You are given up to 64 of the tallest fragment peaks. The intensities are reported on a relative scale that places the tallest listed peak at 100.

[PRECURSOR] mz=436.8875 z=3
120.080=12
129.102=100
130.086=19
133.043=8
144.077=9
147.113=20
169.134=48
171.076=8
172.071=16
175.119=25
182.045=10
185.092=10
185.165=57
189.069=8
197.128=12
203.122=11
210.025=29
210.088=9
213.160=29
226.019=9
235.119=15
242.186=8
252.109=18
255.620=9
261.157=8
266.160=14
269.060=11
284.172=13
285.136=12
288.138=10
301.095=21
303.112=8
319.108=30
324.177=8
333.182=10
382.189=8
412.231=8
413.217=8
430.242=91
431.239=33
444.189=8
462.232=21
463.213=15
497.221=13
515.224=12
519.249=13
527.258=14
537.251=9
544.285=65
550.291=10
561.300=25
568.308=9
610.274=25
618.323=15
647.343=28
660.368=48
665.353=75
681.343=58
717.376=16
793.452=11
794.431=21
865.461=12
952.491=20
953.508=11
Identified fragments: imm(C(cam)) (133.043), a2 (169.134), y1 (175.119), b2 (197.128), internal-C(+57.02)SA-H2O (301.095), internal-C(+57.02)SA (319.108), y3 (333.182), y4-H2O (412.231), y4-NH3 (413.217), y4 (430.242), b4 (444.189), b5-H2O (497.221), b5 (515.224), y5-NH3 (527.258), y5 (544.285), y6 (681.343), y7 (794.431), y8 (865.461), y9 (952.491)
Peptide call: PVC(+57.02)SAIHNPTGR
Match confidence: 99%
Lower-ranked matches: nothing close
Modified residues: carbamidomethylation on C3 | Chemical formula: C54H89N19O17S | Monoisotopic mass: 1307.6405 Da | Share of listed intensity explained: 36% | Cleavages seen: 9 of 11 | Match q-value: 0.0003 | Source protein: Protein arginine N-methyltransferase 5 (PRMT5, O14744) | Protein positions: 620-631 | Taxon: Homo sapiens | Termini: one end was not made by the enzyme | Order not shown by the fragments: P1-V2, T10-G11

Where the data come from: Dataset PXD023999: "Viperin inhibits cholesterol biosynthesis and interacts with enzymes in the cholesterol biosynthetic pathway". Taxonomy: Homo sapiens. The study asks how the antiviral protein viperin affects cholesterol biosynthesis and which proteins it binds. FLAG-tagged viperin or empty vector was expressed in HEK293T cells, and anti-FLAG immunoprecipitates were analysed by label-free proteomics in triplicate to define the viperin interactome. Recorded for this sample: strain: HEK293T; material: cells; genotype: 3x-FLAG empty vector; treatment: anti-FLAG pull-down; extract: anti-FLAG immunoprecipitation. Protein cleavage by trypsin. Measured on Orbitrap Fusion (HCD).